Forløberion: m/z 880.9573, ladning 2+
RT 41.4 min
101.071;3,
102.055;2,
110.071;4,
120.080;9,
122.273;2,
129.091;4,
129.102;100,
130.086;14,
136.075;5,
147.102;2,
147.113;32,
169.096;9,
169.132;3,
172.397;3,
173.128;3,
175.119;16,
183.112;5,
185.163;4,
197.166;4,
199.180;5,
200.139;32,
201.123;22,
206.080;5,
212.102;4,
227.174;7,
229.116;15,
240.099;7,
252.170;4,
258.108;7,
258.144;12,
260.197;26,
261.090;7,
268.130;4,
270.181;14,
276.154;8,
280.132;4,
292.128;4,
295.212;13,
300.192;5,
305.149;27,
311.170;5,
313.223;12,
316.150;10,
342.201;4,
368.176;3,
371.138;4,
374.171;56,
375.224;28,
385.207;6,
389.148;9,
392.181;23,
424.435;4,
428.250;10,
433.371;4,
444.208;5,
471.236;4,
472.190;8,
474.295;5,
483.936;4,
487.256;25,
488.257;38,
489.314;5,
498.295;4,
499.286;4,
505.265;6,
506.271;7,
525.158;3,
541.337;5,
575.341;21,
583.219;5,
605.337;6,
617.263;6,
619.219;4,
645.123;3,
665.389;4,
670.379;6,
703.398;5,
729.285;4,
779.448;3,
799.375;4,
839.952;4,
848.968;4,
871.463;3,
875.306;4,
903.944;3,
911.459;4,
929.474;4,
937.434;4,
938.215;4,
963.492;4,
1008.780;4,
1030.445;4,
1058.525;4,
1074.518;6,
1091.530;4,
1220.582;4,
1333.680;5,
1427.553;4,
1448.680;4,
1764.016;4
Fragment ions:
| m/z | ion |
|---|---|
| 147.113 | y1 +K |
| 260.197 | y2 +L |
| 375.224 | y3 +D |
| 474.295 | y4 +V |
| 575.341 | y5 +T |
| 703.398 | y6 +Q |
| 963.492 | y8 +ME |
| 1091.530 | y9 +Q |
| 1220.582 | y10 +E |
| 1333.680 | y11 +L |
| 1448.680 | y12 +D |
| 200.139 | b2 +AK |
| 313.223 | b3 +I |
| 428.250 | b4 +D |
| 541.337 | b5 +L |
| 670.379 | b6 +E |
| 929.474 | b8 +QM |
| 1058.525 | b9 +E |
| 129.102 | y1-H2O |
| 130.086 | y1-NH3 |
| 1074.518 | y9-NH3 |
| 183.112 | b2-NH3 |
| 295.212 | b3-H2O |
| 911.459 | b8-H2O |
| 316.150 | internal TVD |
| 342.201 | internal IDL |
| 371.138 | internal EQM-H2O |
| 389.148 | internal EQM |
| 444.208 | internal QTVD |
| 101.071 | immonium Q |
| 102.055 | immonium E |
ID: AKIDLEQMEQTVDLK
ID confidence: 99%
Alternatives: nothing close
PTMs: none; Formula: C75H129N19O27S; Precursor mass error: -1.4 ppm; Precursor neutral mass: 1759.900 Da; Residues whose order the peaks leave open: A1-K2

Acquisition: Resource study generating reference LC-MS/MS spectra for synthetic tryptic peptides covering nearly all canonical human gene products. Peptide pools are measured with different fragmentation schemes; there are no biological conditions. Sample conditions: run type: standard. Frag. method: HCD. Source: synthetic peptides.